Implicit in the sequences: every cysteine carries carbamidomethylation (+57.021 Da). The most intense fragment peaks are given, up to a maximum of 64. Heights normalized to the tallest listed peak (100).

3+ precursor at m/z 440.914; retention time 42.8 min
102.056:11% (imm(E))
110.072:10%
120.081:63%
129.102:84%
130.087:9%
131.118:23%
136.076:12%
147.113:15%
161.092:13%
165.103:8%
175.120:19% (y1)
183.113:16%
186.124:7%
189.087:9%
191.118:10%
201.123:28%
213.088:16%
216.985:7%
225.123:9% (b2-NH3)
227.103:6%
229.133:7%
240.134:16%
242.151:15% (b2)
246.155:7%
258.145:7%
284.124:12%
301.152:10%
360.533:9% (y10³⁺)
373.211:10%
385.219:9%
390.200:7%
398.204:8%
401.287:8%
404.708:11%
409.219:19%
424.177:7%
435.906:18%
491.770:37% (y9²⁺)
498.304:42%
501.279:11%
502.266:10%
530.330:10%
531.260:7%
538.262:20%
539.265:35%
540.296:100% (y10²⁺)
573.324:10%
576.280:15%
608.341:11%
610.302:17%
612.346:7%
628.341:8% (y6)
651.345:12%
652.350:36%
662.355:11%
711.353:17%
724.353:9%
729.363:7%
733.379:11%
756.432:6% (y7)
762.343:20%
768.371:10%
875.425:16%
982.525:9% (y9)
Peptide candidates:
1) IQPPEKEGGLPR: strong, 90%
Modifications: none | Molecular formula: C58H97N17O18 | Explained intensity: 21% | From protein: Plasma membrane calcium-transporting ATPase 4 (Atp2b4, Q6Q477) | Taxon: Mus musculus
Further peaks fit a co-eluting peptide: TSEKLGEWNEK (3+, m/z 440.89): y1 147.113, b2 189.087, y3 390.200, y4 576.280, y6 762.343, y7 875.425

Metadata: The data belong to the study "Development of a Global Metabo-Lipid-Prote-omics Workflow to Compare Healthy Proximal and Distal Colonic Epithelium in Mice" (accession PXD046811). Derived from Mus musculus. The sample: genotype: wild type; health: healthy. Digestion enzyme: trypsin. Acquisition: HCD on Q Exactive HF-X.